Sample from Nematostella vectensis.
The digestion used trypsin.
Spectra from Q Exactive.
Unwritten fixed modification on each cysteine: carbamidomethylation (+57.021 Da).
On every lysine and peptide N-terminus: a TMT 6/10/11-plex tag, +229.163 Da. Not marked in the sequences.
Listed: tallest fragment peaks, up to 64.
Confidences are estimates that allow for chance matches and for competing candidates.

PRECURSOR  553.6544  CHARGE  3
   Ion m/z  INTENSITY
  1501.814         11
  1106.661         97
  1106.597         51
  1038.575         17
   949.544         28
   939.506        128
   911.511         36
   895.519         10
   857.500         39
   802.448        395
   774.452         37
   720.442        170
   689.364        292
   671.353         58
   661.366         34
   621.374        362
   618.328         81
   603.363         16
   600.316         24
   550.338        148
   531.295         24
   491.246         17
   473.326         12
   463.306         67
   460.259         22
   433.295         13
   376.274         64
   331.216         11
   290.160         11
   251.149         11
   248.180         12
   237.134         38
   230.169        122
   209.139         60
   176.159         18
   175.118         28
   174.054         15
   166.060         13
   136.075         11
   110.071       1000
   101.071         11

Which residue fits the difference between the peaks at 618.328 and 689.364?
The gap amounts to 71.036; the matching residue is alanine (A) at residue mass 71.037.

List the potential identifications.
TEASALHVASSK
Estimated probability: 0.99
Alternative assignments: none

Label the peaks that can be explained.
110.071 [Imm-H]; 209.139 [int(HV-CO)]; 230.169 [intact tag]; 237.134 [int(HV)]; 251.149 [int(LH)]; 331.216 [b1]; 376.274 [y1]; 460.259 [b2]; 463.306 [y2]; 531.295 [b3]; 550.338 [y3]; 600.316 [b4-H2O]; 603.363 [y4-H2O]; 618.328 [b4]; 621.374 [y4]; 661.366 [a5]; 671.353 [b5-H2O]; 689.364 [b5]; 720.442 [y5]; 774.452 [a6]; 802.448 [b6]; 857.500 [y6]; 911.511 [a7]; 939.506 [b7]; 1038.575 [b8]

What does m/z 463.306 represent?
Peak at m/z 463.306, assigned y2: the last 2 residues (SK), charge 1+.

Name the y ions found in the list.
y1, y2, y3, y4, y5 and y6.

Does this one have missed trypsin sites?
No site was missed.